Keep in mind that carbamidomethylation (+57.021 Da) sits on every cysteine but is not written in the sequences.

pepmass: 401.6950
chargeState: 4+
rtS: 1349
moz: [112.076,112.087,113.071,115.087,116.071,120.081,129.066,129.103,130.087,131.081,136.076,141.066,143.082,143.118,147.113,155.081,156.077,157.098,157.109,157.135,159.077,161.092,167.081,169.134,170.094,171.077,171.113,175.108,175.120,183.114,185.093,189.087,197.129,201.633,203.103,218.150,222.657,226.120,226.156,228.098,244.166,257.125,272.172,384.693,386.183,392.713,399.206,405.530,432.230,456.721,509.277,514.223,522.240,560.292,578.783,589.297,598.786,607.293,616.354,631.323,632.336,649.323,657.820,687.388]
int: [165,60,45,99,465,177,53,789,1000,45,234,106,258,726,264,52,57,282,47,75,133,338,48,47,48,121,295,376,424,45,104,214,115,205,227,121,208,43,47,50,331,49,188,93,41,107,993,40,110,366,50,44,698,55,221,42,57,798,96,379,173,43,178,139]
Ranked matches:
1. TTSTGIMDHEEARR, 0.99
Formula: C63H106N22O25S
Precursor error: +5.5 ppm
Explained intensity: 35%
Observed mass: 1602.751 Da
Residues whose order the peaks leave open: H9-E11, A12-R13
Annotated peaks:
175.120	y1 +R
201.633	y3(2+) +AR
399.206	y6(2+) +HEE
456.721	y7(2+) +D
522.240	y8(2+) +M
578.783	y9(2+) +I
607.293	y10(2+) +G
657.820	y11(2+) +T
203.103	b2 +TT
157.109	y1-H2O
598.786	y10-NH3(2+)
185.093	b2-H2O
175.108	a2
112.087	imm R-NH3

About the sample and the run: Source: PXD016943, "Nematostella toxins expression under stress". The sample derives from Nematostella vectensis. Three female polyps per tube frozen in liquid nitrogen, lysed in 8 M urea/400 mM ammonium bicarbonate, centrifuged, BCA assay; 10 µg protein analysed by LC-MS/MS on Q Exactive Plus, label-free quantification, technical triplicates. Conditions of this sample: material: whole polyps (3 females pooled); strain: North Carolina population; treatment: control (20 °C, normal conditions). enzyme=trypsin. Fragmentation: HCD.